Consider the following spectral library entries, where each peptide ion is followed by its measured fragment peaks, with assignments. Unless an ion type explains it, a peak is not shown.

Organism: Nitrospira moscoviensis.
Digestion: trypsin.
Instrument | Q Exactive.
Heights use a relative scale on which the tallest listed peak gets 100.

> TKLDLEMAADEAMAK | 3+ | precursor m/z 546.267
129.101	100	y1-H2O
130.086	51	y1-NH3
147.112	61	y1
218.150	31	y2
349.189	29	y3
420.225	29	y4
664.302	41	y6
700.385	42	b6
735.332	42	y7
Confidence: 0.99

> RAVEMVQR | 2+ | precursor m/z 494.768
72.081	61	V immonium
84.045	22	E-H2O immonium
101.071	29	Q immonium
104.052	14	M immonium
112.086	30	R-NH3 immonium
157.108	18	y1-H2O
158.091	17	y1-NH3
175.118	100	y1
286.150	19	y2-NH3
399.197	13	b7-NH3++
456.255	22	b4
486.255	83	precursor-NH3++
533.283	13	y4
587.293	32	b5
658.368	17	a6
686.360	28	b6
761.390	17	y6
786.419	11	a7
814.419	15	b7
832.428	24	y7
Confidence: 0.99